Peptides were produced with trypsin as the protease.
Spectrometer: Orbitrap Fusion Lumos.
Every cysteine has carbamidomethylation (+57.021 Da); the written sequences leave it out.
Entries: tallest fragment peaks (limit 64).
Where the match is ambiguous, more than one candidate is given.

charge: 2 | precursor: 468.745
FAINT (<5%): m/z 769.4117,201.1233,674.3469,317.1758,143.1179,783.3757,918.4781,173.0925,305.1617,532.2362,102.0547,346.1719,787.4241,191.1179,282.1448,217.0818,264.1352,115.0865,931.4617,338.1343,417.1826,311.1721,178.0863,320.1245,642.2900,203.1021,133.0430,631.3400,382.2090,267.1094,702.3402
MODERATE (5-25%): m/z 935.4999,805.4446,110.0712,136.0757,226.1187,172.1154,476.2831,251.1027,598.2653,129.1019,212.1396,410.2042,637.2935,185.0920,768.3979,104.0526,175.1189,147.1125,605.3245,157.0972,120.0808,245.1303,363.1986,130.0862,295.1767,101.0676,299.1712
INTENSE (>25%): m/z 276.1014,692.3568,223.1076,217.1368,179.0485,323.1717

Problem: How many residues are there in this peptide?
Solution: The peptide has 8 residues.

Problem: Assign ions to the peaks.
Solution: 175.1189 [y1+]; 363.1986 [y3+]; 476.2831 [y4+]; 605.3245 [y5+]; 692.3568 [y6+]; 805.4446 [y7+]; 245.1303 [b2+]; 346.1719 [y3-NH3+]; 674.3469 [y6-H2O+]; 787.4241 [y7-H2O+]; 217.1368 [a2+]; 102.0547 [immonium E]; 104.0526 [immonium M]

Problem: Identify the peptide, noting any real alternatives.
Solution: MLSEITSR
Confidence in the match: firm
Competing matches: none